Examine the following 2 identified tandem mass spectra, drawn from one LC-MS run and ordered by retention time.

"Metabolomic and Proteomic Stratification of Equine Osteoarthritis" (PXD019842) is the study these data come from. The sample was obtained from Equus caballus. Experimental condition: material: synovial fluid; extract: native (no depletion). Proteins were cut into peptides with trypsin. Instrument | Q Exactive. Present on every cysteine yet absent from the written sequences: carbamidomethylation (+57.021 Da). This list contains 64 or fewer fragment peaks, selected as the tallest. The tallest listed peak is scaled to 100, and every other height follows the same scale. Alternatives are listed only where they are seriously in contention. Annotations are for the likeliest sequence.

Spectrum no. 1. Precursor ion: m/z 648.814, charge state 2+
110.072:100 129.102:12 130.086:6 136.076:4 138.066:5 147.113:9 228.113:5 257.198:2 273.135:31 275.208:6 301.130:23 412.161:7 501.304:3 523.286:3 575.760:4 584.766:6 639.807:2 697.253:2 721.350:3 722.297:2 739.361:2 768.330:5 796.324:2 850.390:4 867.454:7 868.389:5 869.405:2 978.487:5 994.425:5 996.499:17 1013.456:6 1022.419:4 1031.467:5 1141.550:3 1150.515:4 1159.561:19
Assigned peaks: 147.113 y1 | 275.208 y2 | 501.304 y4 | 996.499 y9 | 1159.561 y10 | 301.130 b2 | 697.253 b6 | 796.324 b7 | 1022.419 b9 | 1150.515 b10 | 575.760 b10++ | 129.102 y1-H2O | 130.086 y1-NH3 | 257.198 y2-H2O | 978.487 y9-H2O | 1141.550 y10-H2O | 273.135 a2 | 768.330 a7 | 994.425 a9 | 639.807 p-H2O++ | 110.072 immonium H | 136.076 immonium Y
First choice: HYEGSTVPEKK with a sodium ion in place of a proton (+21.982 Da); the site is not settled
Estimated confidence: 0.90
Competing matches: none

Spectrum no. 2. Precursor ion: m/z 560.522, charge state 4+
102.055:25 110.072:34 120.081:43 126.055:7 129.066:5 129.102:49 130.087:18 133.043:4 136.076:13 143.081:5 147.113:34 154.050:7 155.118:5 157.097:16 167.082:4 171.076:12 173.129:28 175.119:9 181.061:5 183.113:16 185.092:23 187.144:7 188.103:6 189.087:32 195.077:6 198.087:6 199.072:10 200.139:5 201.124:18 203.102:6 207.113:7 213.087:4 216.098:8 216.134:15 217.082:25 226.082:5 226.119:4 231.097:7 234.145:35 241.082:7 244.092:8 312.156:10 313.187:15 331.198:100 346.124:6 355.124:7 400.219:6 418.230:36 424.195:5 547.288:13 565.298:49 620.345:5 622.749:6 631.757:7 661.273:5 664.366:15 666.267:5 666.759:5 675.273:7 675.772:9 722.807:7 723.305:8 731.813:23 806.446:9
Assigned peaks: 147.113 y1 | 234.145 y2 | 331.198 y3 | 418.230 y4 | 565.298 y5 | 664.366 y6 | 201.124 b2 | 731.813 b13++ | 129.102 y1-H2O | 130.087 y1-NH3 | 216.134 y2-H2O | 313.187 y3-H2O | 157.097 y3-H2O++ | 400.219 y4-H2O | 547.288 y5-H2O | 183.113 b2-H2O | 312.156 b3-H2O | 722.807 b13-H2O++ | 723.305 b13-NH3++ | 173.129 a2 | 167.082 int SP-H2O | 185.092 int SP | 189.087 int SE-CO | 199.072 int SE-H2O | 216.098 int EN-CO | 217.082 int SE | 226.082 int EN-H2O | 244.092 int EN | 346.124 int SEE | 424.195 int HTAN | 102.055 immonium E | 110.072 immonium H | 120.081 immonium F
First choice: LSEENEEAHHTANLVFSPSK
Estimated confidence: 0.90
Competing matches: none